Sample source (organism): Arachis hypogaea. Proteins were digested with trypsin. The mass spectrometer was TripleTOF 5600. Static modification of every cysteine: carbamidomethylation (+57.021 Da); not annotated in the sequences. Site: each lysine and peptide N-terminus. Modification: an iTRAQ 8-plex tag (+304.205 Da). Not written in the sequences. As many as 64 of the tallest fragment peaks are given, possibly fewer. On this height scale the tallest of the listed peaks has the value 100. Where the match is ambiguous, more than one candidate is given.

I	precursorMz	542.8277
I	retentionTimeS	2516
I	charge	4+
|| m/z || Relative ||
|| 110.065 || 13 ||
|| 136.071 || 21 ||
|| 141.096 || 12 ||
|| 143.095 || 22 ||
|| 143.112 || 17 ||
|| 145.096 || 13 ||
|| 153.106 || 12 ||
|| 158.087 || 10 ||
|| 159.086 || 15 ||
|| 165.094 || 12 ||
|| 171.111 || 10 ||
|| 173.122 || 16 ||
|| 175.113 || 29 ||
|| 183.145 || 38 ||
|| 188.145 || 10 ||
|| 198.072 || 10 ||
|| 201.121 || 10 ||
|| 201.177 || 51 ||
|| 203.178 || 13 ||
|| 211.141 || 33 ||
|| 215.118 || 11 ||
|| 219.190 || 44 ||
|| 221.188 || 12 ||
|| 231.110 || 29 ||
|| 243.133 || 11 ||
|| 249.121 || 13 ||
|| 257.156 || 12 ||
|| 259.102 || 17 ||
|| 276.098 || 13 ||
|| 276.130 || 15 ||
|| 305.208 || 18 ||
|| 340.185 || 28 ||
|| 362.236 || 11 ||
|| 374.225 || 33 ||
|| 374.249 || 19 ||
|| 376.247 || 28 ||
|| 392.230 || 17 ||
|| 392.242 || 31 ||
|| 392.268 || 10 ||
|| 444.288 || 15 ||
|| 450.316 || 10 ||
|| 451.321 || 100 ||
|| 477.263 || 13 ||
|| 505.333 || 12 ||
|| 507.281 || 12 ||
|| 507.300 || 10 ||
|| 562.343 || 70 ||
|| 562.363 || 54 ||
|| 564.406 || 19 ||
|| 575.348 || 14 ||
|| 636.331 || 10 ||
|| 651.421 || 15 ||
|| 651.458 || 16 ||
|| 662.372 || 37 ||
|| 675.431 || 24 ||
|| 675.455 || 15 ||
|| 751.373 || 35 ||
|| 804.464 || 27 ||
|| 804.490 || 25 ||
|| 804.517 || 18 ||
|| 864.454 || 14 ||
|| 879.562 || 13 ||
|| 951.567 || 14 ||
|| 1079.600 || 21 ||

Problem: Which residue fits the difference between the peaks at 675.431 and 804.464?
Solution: For a gap of 129.033, the match is glutamate (E), with residue mass 129.043.

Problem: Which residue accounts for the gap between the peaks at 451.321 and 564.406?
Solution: For a gap of 113.085, the match is leucine or isoleucine (L/I), with residue mass 113.084.

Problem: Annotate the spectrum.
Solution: 340.185 [int(PLE)], 392.242 [b1], 451.321 [y1], 505.333 [b2], 562.343 [b3], 564.406 [y2], 675.431 [b4], 804.464 [b5], 879.562 [y5], 1079.600 [b7]

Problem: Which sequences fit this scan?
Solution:
1. SLGIEFQPLEVSLK | 99%

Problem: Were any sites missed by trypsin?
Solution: No site was missed.

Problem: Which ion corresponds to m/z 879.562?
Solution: m/z 879.562 represents y5, namely the last 5 residues (EVSLK), charge 1+.

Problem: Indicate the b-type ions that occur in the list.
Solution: b1, b2, b3, b4, b5 and b7.